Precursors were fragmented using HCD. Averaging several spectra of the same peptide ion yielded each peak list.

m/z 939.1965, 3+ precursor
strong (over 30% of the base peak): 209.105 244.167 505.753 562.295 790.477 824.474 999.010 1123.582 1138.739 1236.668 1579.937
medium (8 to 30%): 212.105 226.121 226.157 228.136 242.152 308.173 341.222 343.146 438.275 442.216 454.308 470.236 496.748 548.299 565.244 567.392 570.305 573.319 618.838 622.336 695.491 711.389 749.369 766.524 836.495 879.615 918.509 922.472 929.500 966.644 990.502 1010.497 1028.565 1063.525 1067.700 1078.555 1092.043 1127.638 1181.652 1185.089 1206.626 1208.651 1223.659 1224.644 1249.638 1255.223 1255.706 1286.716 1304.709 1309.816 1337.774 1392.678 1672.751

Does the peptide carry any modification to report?
No.

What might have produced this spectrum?
AHVKGESTEALLPNMVATSLAKLPIPK
Assignment confidence: 99%

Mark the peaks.
209.105,b2
212.105,internal PN
226.157,y2-H2O
244.167,y2
308.173,b3
343.146,internal PNM
438.275,internal LLPN
442.216,internal PNMV
454.308,y4
470.236,b9^2
496.748,b10-H2O^2
505.753,b10^2
562.295,b11^2
567.392,y5
618.838,b12^2
622.336,b6
695.491,y6
766.524,y7
790.477,y15^2
879.615,y8
966.644,y9
1010.497,b10
1067.700,y10
1123.582,b11
1138.739,y11
1181.652,b23^2
1236.668,b12
1286.716,b25^2
1579.937,y15

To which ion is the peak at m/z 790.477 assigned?
You are looking at y15^2 at m/z 790.477, which corresponds to the last 15 residues (PNMVATSLAKLPIPK), charge 2+.

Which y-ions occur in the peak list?
y2, y4, y5, y6, y7, y8, y9, y10, y11 and y15.